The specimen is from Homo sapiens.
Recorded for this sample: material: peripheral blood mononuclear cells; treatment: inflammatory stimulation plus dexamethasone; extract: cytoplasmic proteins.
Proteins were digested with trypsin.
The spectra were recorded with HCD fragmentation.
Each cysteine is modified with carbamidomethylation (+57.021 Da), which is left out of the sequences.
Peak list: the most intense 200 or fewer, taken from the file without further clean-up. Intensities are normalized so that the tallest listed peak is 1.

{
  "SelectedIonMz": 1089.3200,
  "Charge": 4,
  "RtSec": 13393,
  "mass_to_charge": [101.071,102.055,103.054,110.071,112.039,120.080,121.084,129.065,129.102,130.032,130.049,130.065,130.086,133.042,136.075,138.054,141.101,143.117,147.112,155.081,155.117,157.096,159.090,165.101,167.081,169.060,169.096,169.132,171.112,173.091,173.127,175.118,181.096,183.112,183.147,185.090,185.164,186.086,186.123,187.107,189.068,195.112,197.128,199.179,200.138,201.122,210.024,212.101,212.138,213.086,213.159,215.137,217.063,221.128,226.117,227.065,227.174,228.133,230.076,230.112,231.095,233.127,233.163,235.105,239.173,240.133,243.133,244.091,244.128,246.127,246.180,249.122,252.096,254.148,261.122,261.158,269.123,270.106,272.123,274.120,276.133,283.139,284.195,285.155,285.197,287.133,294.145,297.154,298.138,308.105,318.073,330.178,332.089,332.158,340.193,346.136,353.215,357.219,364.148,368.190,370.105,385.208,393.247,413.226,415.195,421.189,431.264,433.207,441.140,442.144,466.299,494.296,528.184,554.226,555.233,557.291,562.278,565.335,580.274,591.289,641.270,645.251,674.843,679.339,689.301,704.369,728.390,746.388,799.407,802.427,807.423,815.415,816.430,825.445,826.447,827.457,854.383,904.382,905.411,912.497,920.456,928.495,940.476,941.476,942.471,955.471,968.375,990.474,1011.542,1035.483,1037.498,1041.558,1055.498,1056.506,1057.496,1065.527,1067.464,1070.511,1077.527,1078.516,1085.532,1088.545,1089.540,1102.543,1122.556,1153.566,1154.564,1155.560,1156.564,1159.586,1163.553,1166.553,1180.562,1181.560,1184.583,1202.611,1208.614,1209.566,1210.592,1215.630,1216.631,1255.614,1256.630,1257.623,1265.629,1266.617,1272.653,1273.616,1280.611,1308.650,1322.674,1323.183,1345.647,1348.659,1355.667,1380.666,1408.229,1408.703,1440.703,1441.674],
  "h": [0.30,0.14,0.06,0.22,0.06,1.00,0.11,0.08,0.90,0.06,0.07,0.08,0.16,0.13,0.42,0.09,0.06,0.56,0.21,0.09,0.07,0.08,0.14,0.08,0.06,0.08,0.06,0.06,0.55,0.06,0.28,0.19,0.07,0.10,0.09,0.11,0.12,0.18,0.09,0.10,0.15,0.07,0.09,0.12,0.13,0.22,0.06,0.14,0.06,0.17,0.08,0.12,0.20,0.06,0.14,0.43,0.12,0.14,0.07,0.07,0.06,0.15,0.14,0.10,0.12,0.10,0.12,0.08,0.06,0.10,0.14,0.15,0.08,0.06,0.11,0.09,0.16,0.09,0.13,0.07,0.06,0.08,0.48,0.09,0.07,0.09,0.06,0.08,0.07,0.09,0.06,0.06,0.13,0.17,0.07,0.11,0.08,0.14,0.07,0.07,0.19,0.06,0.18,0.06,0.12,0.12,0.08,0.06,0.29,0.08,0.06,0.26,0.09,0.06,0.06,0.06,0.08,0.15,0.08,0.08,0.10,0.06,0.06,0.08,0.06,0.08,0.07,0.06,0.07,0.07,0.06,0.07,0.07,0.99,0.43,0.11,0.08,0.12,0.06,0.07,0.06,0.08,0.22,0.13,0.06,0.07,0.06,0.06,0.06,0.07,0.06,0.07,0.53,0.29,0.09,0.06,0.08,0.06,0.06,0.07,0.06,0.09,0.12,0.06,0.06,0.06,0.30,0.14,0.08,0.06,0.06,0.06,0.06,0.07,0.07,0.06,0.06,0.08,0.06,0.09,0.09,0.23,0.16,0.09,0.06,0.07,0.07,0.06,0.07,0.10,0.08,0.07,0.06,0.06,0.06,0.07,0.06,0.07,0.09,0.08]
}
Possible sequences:
1) AVLFCLSEDKKNIILEEGKEILVGDVGQTVDDPYATFVK isolated at M+1 (confidence 70%)
2) AVLFCLSEDKKNIILEEGKEILVGDVGQ[+0.9840]TVDDPYATFVK (confidence 10%)
3) AVLFCLSEDKKN[+0.9840]IILEEGKEILVGDVGQTVDDPYATFVK (confidence 5%)
Taxon: Homo sapiens
Explained peaks under the best match: 147.11 y1; 246.18 y2; 393.25 y3; 197.13 y3++; 494.30 y4; 565.34 y5; 728.39 y6; 825.45 y7; 413.23 y7++; 940.48 y8; 1055.50 y9; 1154.56 y10; 1255.61 y11; 1440.70 y13; 171.11 b2; 284.20 b3; 431.26 b4; 591.29 b5; 704.37 b6; 920.46 b8; 1035.48 b9; 1163.55 b10; 816.43 b14++; 1215.63 b21++; 129.10 y1-H2O; 130.09 y1-NH3; 807.42 y7-H2O; 1037.50 y9-H2O; 928.50 b16-H2O++; 143.12 a2; 155.08 int AT-H2O; 157.10 int VG; 173.09 int AT; 173.13 int LS-CO; 183.11 int LS-H2O; 185.09 int DP-CO; 185.16 int VL-CO; 186.09 int GQ; 186.12 int GK; 199.18 int II-CO; 200.14 int NI-CO; 201.12 int LS; 212.10 int QT-H2O; 213.09 int DP; 213.16 int VL; 215.14 int LE-CO; 221.13 int TF-CO; 227.17 int II; 228.13 int NI; 230.11 int QT; 233.13 int PY-CO; 233.16 int LF-CO; 235.11 int YA; 243.13 int LE; 244.13 int DK; 246.13 int CL-CO; 249.12 int TF; 261.12 int PY; 261.16 int LF; 269.12 int GQT-H2O; 272.12 int VGD; 274.12 int CL; 285.16 int VGQ; 287.13 int GQT; 308.11 int FC; 332.16 int PYA; 385.21 int LVGD; 421.19 int LFC; 433.21 int PYAT; 580.27 int PYATF; 679.34 int PYATFV; 101.07 Imm-Q; 102.06 Imm-E; 120.08 Imm-F; 133.04 Imm-C(cam); 136.08 Imm-Y; 121.08 Imm-F isotope; 285.20 b3 isotope; 826.45 y7 isotope; 827.46 y7 2nd isotope; 941.48 y8 isotope; 1056.51 y9 isotope; 1155.56 y10 isotope; 1156.56 y10 2nd isotope